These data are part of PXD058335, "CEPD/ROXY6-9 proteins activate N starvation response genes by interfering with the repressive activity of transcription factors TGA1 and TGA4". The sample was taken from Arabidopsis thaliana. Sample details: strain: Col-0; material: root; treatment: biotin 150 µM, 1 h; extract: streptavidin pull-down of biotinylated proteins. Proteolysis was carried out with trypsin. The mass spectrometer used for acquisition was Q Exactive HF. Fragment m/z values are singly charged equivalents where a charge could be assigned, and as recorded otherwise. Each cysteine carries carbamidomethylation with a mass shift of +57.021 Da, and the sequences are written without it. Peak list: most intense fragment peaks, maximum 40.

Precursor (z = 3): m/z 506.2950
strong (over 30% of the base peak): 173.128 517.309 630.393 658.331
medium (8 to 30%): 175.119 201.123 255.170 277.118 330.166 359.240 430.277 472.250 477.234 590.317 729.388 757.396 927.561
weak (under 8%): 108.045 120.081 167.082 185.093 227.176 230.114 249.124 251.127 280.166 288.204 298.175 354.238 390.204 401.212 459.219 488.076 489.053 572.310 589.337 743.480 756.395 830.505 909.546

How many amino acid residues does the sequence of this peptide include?
It contains 14 residues.

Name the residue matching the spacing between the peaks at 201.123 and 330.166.
Spacing 129.043 -> glutamine (Q) with deamidation, residue mass 129.043.

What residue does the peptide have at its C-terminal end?
Arginine, i.e. R.

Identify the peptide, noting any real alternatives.
1. SLQ[Deamidated]FLPSIISAALR | 99%

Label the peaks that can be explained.
- Imm-F, 120.08
- int(PS-H2O), 167.08
- a2, 173.13
- y1, 175.12
- int(PS), 185.09
- b2, 201.12
- int(II), 227.18
- int(SAA), 230.11
- int(Q[Deamidated]F-CO), 249.12
- int(Q[Deamidated]F), 277.12
- int(LPS-H2O), 280.17
- y2, 288.20
- int(LPS), 298.18
- b3, 330.17
- y3, 359.24
- int(LQ[Deamidated]F), 390.20
- y4, 430.28
- b4-H2O, 459.22
- b4, 477.23
- y5, 517.31
- b5-H2O, 572.31
- b5, 590.32
- y6, 630.39
- y7, 743.48
- b7-H2O, 756.40
- y8, 830.51
- y9-H2O, 909.55
- y9, 927.56

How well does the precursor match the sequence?
Expected m/z 506.2960; deviation -1.9 ppm.

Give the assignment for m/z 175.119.
m/z 175.119 = y1; the last residue (R), charge 1+.

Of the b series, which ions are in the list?
b2, b3, b4 and b5.